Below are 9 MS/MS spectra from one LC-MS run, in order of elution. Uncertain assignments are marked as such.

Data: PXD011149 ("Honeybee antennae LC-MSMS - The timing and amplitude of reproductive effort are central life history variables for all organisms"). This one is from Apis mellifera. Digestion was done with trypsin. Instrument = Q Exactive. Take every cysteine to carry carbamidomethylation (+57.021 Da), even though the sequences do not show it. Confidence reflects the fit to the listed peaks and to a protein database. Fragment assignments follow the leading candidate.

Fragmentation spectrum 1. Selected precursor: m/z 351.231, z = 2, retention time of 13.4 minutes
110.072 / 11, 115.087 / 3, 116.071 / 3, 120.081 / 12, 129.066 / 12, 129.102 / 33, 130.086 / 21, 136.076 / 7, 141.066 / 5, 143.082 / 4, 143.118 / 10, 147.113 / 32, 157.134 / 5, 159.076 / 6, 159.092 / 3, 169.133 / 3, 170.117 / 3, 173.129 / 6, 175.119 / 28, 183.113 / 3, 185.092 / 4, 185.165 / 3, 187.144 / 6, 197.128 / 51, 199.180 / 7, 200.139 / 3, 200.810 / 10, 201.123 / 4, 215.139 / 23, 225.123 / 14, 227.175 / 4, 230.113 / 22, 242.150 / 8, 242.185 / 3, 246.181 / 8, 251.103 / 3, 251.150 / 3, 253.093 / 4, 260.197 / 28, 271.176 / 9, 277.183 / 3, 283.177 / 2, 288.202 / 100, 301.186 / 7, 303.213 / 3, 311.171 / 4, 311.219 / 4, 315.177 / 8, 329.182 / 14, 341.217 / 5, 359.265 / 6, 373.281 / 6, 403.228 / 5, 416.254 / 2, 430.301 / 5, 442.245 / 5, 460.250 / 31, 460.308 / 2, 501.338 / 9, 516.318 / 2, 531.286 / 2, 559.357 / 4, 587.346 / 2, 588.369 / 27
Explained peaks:
ion	m/z
y1	147.113
y2	260.197
y3	359.265
y4	430.301
y5	501.338
y6	588.369
b2	201.123
y1-H2O	129.102
y1-NH3	130.086
y2-H2O	242.185
b2-H2O	183.113
a2	173.129
int. SAA	230.113
int. AAV	242.150
int. SAAV	329.182
First choice: ISAAVLK
Reliability: probable, 95%
Runners-up: none close
Modifications: none; Molecular formula: C32H60N8O9; Bonds covered: 6 of 6; Source protein: Quinone oxidoreductase-like protein 2-like (LOC552665, A0A7M6UW21); Position in protein: 57-63; Measured neutral mass: 700.447 Da; Order not shown by the fragments: none

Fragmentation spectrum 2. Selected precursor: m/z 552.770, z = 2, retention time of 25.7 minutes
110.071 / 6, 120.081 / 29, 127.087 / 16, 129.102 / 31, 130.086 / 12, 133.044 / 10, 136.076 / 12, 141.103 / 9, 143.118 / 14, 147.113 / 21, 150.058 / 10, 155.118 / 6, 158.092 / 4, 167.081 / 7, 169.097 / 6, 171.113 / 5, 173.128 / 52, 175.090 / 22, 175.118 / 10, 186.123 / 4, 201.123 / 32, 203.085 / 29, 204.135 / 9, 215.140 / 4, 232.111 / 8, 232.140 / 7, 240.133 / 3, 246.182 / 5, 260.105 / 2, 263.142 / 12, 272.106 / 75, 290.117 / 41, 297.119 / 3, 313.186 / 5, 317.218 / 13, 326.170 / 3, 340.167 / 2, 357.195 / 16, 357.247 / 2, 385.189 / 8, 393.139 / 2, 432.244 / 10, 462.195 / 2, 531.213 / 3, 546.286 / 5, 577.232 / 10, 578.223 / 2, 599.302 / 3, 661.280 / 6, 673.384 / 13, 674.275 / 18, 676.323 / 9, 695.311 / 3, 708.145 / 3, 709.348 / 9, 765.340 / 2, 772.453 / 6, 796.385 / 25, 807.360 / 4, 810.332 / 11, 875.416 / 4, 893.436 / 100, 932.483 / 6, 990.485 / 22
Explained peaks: none
First choice: unidentified
Measured neutral mass: 1103.525 Da

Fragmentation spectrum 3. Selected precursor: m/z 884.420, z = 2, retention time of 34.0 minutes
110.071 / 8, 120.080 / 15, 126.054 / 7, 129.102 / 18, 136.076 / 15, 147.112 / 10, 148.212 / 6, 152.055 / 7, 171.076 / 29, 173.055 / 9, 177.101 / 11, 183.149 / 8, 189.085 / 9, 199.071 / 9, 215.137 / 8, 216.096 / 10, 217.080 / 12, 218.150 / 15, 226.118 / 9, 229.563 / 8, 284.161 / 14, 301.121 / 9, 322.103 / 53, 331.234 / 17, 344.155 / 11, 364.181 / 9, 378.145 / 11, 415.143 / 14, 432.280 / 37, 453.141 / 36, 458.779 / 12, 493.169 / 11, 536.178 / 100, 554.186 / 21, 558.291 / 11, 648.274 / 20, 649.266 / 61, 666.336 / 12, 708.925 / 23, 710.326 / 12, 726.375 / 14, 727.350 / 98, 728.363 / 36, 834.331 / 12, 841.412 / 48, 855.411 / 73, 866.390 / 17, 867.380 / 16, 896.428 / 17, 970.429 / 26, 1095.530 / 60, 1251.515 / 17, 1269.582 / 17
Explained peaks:
ion	m/z
y1	147.112
y5	666.336
y7	896.428
y9	1095.530
b2	217.080
y1-H2O	129.102
b2-H2O	199.071
b4-NH3	415.143
a2	189.085
imm Y	136.076
First choice: SESQQIAQTELNEYK
Reliability: possible, 55%
Runners-up: none close
Measured neutral mass: 1766.825 Da

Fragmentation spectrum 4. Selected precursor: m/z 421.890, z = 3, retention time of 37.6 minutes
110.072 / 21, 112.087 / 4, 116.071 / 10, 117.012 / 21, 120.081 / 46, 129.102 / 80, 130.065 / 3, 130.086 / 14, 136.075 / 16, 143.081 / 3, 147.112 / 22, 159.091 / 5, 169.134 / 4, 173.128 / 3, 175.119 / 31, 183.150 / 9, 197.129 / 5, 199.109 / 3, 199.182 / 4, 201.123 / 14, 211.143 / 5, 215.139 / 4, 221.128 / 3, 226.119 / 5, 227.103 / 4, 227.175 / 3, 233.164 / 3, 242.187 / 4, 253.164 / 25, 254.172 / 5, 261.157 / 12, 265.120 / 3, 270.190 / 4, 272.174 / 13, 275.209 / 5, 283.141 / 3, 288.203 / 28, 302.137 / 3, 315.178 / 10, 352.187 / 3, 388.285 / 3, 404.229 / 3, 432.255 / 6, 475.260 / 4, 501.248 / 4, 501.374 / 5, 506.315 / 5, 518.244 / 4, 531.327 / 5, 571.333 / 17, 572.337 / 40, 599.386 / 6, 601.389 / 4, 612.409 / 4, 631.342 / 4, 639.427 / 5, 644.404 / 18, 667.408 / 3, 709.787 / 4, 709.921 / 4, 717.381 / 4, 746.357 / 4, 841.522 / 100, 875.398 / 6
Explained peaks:
ion	m/z
y1	175.119
y2	288.203
y5	631.342
y6	746.357
y7	875.398
b2	261.157
y2-H2O	270.190
a2	233.164
imm R-NH3	112.087
imm F	120.081
First choice: IFKEDIDDLR
Reliability: likely, 65%
Runners-up: none close
Measured neutral mass: 1262.648 Da

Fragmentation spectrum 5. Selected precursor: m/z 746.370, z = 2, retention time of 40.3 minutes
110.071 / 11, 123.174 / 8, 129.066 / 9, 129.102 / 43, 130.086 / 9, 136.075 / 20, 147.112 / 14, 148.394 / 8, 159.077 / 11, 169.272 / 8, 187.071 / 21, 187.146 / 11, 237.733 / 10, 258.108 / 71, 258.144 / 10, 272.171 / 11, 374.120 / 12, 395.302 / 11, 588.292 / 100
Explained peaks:
ion	m/z
y1	147.112
y6	588.292
b2	187.071
b3	258.108
y1-H2O	129.102
y1-NH3	130.086
a2	159.077
imm Y	136.075
First choice: DAAVYGVEVPGTEGK
Reliability: likely, 75%
Runners-up: none close
Measured neutral mass: 1490.725 Da

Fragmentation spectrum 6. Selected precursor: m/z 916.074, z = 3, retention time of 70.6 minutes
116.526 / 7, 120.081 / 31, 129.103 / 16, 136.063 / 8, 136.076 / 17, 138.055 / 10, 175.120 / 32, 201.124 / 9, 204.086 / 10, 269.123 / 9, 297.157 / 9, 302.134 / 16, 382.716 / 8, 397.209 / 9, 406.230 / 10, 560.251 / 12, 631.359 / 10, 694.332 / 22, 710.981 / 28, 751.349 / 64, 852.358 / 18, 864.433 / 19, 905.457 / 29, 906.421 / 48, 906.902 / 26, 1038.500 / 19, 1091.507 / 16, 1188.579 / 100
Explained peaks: none
First choice: unassigned
Measured neutral mass: 2745.200 Da

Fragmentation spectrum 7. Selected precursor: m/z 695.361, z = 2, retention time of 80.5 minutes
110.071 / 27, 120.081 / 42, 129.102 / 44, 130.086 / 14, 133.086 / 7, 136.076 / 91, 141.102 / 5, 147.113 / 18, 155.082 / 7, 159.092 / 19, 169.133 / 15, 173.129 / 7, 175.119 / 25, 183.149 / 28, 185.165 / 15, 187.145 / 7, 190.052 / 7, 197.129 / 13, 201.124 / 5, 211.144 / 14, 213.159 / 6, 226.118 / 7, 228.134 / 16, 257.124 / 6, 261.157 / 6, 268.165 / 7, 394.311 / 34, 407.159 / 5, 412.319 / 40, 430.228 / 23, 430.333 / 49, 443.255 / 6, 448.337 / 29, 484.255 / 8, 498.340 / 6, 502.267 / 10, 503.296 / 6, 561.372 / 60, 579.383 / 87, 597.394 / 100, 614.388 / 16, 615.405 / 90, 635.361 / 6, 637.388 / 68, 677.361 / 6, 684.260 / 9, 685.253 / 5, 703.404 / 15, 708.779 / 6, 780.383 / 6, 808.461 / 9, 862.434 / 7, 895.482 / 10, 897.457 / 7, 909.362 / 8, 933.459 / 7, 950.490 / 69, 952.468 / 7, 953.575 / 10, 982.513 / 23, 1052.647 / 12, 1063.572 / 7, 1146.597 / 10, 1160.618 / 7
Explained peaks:
ion	m/z
y1	147.113
y2	261.157
y8	950.490
b2	228.134
b9	982.513
y1-H2O	129.102
y1-NH3	130.086
imm F	120.081
First choice: NLPDGREVTFNK
Reliability: possible, 55%
Runners-up: none close
Measured neutral mass: 1388.707 Da

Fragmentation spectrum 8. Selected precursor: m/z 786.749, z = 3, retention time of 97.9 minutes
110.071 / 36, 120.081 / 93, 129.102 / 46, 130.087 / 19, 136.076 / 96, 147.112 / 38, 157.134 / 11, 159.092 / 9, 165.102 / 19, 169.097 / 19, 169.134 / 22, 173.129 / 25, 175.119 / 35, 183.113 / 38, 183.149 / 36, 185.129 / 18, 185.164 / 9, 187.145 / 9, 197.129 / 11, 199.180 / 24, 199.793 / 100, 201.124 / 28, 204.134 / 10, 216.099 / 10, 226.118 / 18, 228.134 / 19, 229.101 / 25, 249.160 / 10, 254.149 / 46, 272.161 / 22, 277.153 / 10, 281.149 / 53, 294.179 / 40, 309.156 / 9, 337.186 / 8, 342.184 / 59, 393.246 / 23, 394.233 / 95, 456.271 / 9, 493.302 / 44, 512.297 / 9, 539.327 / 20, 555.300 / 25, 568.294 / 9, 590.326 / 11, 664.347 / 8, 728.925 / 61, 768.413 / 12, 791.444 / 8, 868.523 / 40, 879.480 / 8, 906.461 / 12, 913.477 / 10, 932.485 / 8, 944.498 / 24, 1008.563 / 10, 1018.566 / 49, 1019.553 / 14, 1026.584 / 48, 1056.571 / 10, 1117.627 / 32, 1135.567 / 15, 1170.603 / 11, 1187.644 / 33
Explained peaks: none
First choice: none found
Measured neutral mass: 2357.225 Da

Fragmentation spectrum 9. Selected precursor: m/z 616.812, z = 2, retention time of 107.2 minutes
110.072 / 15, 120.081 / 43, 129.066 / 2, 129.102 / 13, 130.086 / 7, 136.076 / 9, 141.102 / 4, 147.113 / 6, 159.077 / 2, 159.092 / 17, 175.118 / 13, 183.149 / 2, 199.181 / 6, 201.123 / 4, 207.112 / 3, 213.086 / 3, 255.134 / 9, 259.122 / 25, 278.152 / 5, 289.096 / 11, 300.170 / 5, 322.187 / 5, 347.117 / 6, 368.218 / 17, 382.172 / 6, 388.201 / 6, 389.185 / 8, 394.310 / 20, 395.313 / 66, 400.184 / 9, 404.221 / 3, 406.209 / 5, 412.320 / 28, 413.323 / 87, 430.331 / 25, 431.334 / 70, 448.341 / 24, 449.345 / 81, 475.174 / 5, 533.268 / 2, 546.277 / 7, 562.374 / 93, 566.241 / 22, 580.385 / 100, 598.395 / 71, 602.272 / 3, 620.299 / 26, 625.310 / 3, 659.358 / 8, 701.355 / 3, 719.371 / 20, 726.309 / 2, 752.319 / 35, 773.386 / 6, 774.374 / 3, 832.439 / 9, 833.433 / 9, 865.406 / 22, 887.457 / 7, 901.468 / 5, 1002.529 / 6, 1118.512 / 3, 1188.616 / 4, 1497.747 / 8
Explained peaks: none
First choice: unidentified
Measured neutral mass: 1231.609 Da